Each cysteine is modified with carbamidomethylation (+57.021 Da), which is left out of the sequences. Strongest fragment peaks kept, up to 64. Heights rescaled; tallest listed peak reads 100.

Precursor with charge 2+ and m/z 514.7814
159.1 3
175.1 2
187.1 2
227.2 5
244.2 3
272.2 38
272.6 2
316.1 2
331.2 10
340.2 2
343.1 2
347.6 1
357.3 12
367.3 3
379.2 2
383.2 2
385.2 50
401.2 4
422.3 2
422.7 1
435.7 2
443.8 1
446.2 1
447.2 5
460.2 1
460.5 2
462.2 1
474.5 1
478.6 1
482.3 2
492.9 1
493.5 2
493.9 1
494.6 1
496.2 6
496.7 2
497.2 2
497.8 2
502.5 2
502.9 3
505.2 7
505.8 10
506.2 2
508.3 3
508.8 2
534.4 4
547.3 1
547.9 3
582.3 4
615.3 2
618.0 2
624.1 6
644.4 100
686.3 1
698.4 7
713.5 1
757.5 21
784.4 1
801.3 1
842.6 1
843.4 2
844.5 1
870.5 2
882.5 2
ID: TGLLPTDPSK
Match probability: 99%
Also possible: nothing close
PTMs: none; Monoisotopic mass: 1027.5550 Da; Mass error: -6.5 ppm; Matched intensity: 69%; Bond coverage: 4 of 9; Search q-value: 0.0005; Protein match: Glutathione transferase (AB1Y20_006042, A0AB34J249)
Peaks accounted for: 159.1 b2; 244.2 a3; 272.2 b3; 331.2 y3; 357.3 a4; 367.3 b4-H2O; 385.2 b4; 505.8 parent-H2O²⁺; 644.4 y6; 698.4 b7; 757.5 y7; 870.5 y8

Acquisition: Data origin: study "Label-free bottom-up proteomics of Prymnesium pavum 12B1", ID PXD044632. The sample derives from Prymnesium parvum. Experimental condition: strain: 12B1; material: lyophilized cell pellet; extract: tryptic peptides (urea/SDS lysate). Digestion was done with trypsin. Spectra were recorded on Orbitrap Fusion using CID fragmentation. Low-resolution MS/MS; allow 0.5 m/z on fragment masses.